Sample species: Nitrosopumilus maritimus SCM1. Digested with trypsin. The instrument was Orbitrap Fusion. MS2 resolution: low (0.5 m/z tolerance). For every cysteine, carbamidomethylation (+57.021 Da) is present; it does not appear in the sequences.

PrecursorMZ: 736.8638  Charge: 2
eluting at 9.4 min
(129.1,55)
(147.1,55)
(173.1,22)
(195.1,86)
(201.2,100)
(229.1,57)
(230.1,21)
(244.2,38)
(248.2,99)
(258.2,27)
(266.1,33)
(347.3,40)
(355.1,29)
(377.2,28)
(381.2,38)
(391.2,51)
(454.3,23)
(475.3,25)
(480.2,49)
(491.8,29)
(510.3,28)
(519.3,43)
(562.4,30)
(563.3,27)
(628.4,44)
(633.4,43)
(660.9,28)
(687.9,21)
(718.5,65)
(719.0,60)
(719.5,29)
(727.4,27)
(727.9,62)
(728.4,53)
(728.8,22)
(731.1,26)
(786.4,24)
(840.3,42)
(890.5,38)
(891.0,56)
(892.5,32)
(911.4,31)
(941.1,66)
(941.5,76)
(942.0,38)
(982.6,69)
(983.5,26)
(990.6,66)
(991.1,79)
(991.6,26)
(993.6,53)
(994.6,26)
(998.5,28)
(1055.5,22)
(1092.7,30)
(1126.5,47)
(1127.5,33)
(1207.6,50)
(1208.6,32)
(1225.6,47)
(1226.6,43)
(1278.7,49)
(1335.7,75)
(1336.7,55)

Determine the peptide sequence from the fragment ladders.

Neutral precursor mass: 1471.713 Da, from m/z 736.8638 at charge 2+.

y-ion series, C-terminus onward, starting at 19.018 (water plus a proton):
y1 147.1: +128.1 = K/Q
y2 248.2: +101.1 = T
y3 347.3: +99.1 = V
y 475.3: +128.0 = tentatively K/Q, or A + G, order unknown
y 562.4: +87.1 = S
y 633.4: +71.0 = A
y 892.5: +259.1 = tentatively C(+57.02) + V, or K/Q + M, order unknown
y 993.6: +101.1 = T
y 1092.7: +99.1 = V
y 1207.6: +114.9 = D
y 1278.7: +71.1 = A
y 1335.7: +57.0 = G
Step from the final y ion to the whole peptide (MH+): 137.0 = H

b fragments, read from the N-terminus, starting with one proton (1.007):
b2 195.1: +194.1 = tentatively G + H, or P + P, order unknown
b3 266.1: +71.0 = A
b4 381.2: +115.1 = D
b5 480.2: +99.0 = V
b 840.3: +360.1 = residues not identified by this step
b 911.4: +71.1 = A
b 998.5: +87.1 = S
b 1055.5: +57.0 = G
b 1126.5: +71.0 = A
b 1225.6: +99.1 = V
Delta mass, final b ion to full peptide (MH+ minus water): 229.1 = tentatively D + N, or K/Q + T, order unknown

These singly charged ions give only part of the sequence: HGADVT{259.1}ASGAVT(K/Q).

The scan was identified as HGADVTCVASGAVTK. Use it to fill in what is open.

Gap 259.1 -> C[+57.0215]V (259.099)
Total: 1471.709 Da calculated, 1471.713 Da from the precursor.

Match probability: 99%
Peak assignments: 129.1 (y1-H2O+), 147.1 (y1+), 195.1 (b2+), 248.2 (y2+), 266.1 (b3+), 347.3 (y3+), 381.2 (b4+), 475.3 (y5+), 480.2 (b5+), 562.4 (y6+), 633.4 (y7+), 727.9 (p-H2O++), 840.3 (b8+), 892.5 (y9+), 911.4 (b9+), 993.6 (y10+), 994.6 (y10+ M+1), 998.5 (b10+), 1055.5 (b11+), 1092.7 (y11+), 1126.5 (b12+), 1127.5 (b12+ M+1), 1207.6 (y12+), 1208.6 (y12+ M+1), 1225.6 (b13+), 1226.6 (b13+ M+1), 1278.7 (y13+), 1335.7 (y14+), 1336.7 (y14+ M+1)